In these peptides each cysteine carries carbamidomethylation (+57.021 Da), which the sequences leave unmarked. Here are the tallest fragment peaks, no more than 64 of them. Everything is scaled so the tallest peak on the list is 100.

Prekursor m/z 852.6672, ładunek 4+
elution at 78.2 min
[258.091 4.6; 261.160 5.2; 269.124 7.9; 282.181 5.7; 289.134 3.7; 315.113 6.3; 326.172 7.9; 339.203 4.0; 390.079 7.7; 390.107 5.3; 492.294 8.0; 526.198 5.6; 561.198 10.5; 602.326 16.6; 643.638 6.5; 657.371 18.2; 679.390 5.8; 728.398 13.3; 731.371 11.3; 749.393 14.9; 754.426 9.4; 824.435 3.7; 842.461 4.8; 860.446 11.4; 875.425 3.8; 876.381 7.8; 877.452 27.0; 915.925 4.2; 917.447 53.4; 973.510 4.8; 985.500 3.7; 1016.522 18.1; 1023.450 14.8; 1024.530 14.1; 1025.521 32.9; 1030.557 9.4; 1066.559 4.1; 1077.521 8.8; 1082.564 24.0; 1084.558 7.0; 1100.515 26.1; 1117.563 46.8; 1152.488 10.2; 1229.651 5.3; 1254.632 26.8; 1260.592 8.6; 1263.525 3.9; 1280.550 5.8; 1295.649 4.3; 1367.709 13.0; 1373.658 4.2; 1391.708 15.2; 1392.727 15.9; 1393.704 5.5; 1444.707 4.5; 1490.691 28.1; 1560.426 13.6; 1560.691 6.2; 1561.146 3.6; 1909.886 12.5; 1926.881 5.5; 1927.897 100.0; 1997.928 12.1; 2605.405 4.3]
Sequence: CGPLDAICKPLALAPCTSDIHTVWEGAIGER
Reliability: fairly high, 90%
Other possibilities: nothing close
Modified residues: only the fixed ones | Molecular formula: C147H235N41O46S3 | Calculated mass: 3406.6472 Da | Precursor error: -2.2 ppm | Matched intensity: 45% | Measured neutral mass: 3406.640 Da
Annotation: [(258.091, "int. PC"), (282.181, "int. PLA"), (289.134, "int. CK"), (315.113, "b3"), (326.172, "int. PLD"), (561.198, "int. PCTSD"), (602.326, "y6"), (731.371, "y7"), (915.925, "y16++"), (917.447, "y8"), (1016.522, "y9"), (1077.521, "b20++"), (1117.563, "y10"), (1254.632, "y11"), (1367.709, "y12"), (1391.708, "b13-H2O"), (1909.886, "y17-H2O"), (1927.897, "y17")]
Likely co-fragmented peptide: QLGITSLELLPIQEFNENENTR [z=3] - b8 842.461, y7 876.381, y8 1023.450, y9 1152.488, y10 1280.550, y12 1490.691

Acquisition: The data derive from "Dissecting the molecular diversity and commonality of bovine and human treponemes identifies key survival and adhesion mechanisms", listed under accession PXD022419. The sample: organism: Treponema phagedenis; material: cell pellet. Proteins were subjected to digestion with trypsin. Which instrument? Q Exactive.